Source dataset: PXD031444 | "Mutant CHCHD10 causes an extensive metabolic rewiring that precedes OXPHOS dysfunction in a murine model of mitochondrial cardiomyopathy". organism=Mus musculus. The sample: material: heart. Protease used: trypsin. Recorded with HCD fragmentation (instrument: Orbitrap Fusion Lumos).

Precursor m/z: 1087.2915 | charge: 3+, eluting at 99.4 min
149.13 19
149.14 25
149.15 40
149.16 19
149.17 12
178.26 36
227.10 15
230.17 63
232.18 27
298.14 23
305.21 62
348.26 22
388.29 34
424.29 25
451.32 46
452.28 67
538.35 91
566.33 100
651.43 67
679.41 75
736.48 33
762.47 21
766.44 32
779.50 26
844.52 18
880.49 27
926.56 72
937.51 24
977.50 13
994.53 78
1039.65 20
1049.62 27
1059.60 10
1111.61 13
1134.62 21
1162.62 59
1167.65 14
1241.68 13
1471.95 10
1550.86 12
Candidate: [+304.2071]-FNISNGGPAPEAITDK[+304.2071]IFQISK[+304.2071]
Match confidence: almost certain, 99%
Other candidates: -
Molecular formula: C130[13C]21H242N30[15N]6O42 | Precursor error: +2.8 ppm | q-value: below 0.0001 | From protein: Phosphoglucomutase-1 (Pgm1, Q9D0F9) | Protein positions: 131-152 | Neutral mass: 3258.853 Da
Matched peaks: 566.33 (b2), 538.35 (y2), 994.53 (b7), 679.41 (b3), 926.56 (y5), 651.43 (y3), 452.28 (b1), 305.21 (whole tag), 1162.62 (b9), 451.32 (y1), 736.48 (y7(2+)), 766.44 (b4), 880.49 (b5), 1049.62 (y13(2+)), 779.50 (y4), 424.29 (a1), 937.51 (b6), 298.14 (internal-APE), 762.47 (y4-NH3), 1134.62 (a9), 1039.65 (y6), 844.52 (y9(2+)), 227.10 (internal-PE), 1167.65 (b17(2+)), 977.50 (b7-NH3), 1471.95 (y7)